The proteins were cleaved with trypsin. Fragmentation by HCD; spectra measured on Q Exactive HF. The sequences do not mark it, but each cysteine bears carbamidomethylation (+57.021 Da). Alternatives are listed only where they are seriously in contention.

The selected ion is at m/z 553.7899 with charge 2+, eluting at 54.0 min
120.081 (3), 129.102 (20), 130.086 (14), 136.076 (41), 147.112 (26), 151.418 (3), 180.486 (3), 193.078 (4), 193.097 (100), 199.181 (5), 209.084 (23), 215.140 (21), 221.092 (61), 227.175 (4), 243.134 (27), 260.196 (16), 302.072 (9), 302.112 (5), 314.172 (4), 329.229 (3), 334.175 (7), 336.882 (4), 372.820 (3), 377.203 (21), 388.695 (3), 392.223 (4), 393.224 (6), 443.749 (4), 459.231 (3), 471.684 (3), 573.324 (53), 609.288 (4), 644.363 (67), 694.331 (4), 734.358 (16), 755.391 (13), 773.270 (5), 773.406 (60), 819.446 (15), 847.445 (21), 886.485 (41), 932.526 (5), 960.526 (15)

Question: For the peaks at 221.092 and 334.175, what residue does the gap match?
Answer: The gap comes to 113.083. The residue that fits is leucine or isoleucine (L/I), residue mass 113.084.

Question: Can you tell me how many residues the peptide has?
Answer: A total of 10 residues.

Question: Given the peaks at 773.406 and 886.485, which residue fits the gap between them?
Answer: It works out to 113.079, which fits leucine or isoleucine (L/I) (residue mass 113.084).

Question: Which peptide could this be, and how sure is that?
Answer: GYLEAPVTEK, 99%

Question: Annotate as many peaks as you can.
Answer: y1 147.112; y3 377.203; y5 573.324; y6 644.363; y7 773.406; y8 886.485; y8(2+) 443.749; b2 221.092; b3 334.175; y1-H2O 129.102; y1-NH3 130.086; y6-NH3(2+) 314.172; y7-H2O 755.391; a2 193.097; internal LE-CO 215.140; internal LE 243.134; Y immonium 136.076

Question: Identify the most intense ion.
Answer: The signal at m/z 193.097 is annotated a2: the first 2 residues (GY), charge 1+, minus CO.

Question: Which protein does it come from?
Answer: MerR family transcriptional regulator (BSQ49_11675, A0A3Q8CAK5, Liquorilactobacillus hordei), residues 43 to 52.

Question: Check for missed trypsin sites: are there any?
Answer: The peptide contains none.